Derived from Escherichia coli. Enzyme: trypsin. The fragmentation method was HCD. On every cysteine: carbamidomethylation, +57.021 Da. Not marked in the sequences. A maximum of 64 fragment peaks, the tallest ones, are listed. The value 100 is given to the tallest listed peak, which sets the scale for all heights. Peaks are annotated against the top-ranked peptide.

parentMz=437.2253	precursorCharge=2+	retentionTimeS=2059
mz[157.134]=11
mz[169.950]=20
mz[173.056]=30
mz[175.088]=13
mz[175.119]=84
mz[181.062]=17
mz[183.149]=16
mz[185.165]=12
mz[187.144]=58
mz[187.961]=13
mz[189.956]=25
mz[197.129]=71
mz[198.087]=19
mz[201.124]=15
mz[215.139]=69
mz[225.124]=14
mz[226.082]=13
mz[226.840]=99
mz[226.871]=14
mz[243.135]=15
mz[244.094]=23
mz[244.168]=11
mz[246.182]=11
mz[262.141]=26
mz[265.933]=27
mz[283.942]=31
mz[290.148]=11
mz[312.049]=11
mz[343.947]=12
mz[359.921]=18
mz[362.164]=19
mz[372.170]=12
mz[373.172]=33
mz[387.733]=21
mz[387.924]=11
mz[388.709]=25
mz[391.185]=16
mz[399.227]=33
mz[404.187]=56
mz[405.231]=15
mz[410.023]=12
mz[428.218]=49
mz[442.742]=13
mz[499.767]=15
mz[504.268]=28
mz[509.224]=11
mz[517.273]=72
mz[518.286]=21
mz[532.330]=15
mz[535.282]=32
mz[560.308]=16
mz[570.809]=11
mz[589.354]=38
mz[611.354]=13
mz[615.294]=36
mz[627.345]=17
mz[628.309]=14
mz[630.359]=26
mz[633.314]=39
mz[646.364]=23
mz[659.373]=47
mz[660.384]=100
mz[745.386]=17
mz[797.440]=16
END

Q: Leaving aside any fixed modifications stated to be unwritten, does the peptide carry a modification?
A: Nope.

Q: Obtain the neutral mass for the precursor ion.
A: 872.436 Da, obtained as 2 × (m/z − 1.00728).

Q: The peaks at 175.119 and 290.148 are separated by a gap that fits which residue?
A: The spacing comes out at 115.029. That corresponds to aspartate (D), residue mass 115.027.

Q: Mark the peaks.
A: y_1 (175.12); y_2 (290.15); y_3 (404.19); y_4 (517.27); y_5 (630.36); y_6 (745.39); b_2 (244.09); b_2-H2O (226.08); parent-H2O++ (428.22)

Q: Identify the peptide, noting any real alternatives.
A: QDLLNDR, probability 0.99

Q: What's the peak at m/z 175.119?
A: At m/z 175.119: y_1, corresponding to the last residue (R), charge 1+.

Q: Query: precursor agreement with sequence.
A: With a calculated m/z of 437.2249, the error comes to +1.0 ppm.

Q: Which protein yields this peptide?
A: Uncharacterized oxidoreductase YciK (yciK, P31808), residues 7 to 13.